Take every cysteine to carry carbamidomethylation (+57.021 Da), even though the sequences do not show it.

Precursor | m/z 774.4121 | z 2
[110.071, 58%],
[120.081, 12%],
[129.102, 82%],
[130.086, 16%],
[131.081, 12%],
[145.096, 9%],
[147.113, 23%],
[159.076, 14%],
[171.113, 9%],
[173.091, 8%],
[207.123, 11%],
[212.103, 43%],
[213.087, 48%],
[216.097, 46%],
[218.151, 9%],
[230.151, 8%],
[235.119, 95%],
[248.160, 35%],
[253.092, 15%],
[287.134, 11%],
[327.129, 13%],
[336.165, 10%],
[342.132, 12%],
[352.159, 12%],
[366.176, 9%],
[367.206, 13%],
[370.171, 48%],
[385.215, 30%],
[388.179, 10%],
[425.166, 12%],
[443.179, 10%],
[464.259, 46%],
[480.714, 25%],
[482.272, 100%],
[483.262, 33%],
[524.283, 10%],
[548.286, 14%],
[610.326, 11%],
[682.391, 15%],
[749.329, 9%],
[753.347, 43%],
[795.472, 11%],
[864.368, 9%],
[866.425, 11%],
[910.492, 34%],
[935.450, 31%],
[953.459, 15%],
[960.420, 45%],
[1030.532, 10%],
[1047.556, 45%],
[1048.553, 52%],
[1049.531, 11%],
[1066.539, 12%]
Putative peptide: SAGATIHDISLPHTK
Match confidence: 99%
Alternatives: none close
Elemental formula: C67H110N20O22
Error: -0.5 ppm
Explained intensity: 77%
Bonds covered: 13 of 14
Source protein: Glutamyl-tRNA(Gln) amidotransferase subunit A (gatA, A0A1I7N152)
Protein positions: 299-313
Observed mass: 1546.810 Da
Ion assignments: 147.113 (y1+), 248.160 (y2+), 385.215 (y3+), 482.272 (y4+), 682.391 (y6+), 795.472 (y7+), 910.492 (y8+), 1047.556 (y9+), 524.283 (y9++), 159.076 (b2+), 216.097 (b3+), 287.134 (b4+), 388.179 (b5+), 753.347 (b8+), 866.425 (b9+), 953.459 (b10+), 1066.539 (b11+), 129.102 (y1-H2O+), 130.086 (y1-NH3+), 230.151 (y2-H2O+), 367.206 (y3-H2O+), 464.259 (y4-H2O+), 1030.532 (y9-NH3+), 370.171 (b5-H2O+), 483.262 (b6-H2O+), 935.450 (b10-H2O+), 1048.553 (b11-H2O+), 131.081 (a2+), 145.096 (int(AT-CO)), 173.091 (int(AT)), 207.123 (int(PH-CO)), 235.119 (int(PH)), 253.092 (int(HD)), 336.165 (int(PHT)), 366.176 (int(IHD)), 110.071 (immonium H)

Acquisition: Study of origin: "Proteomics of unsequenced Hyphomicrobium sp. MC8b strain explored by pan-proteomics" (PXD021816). Sample species: Hyphomicrobium sp. MC8b. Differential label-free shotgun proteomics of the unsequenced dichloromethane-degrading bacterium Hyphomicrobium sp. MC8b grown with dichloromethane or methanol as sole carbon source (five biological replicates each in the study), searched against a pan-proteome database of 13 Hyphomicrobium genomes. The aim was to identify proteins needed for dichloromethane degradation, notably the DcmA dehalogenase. Sample details: strain: MC8b; material: cells; medium: mineral minimal medium; time: exponential phase; genome: PRJEB40967. The protease used was trypsin. What were the spectra measured on? Q Exactive HF.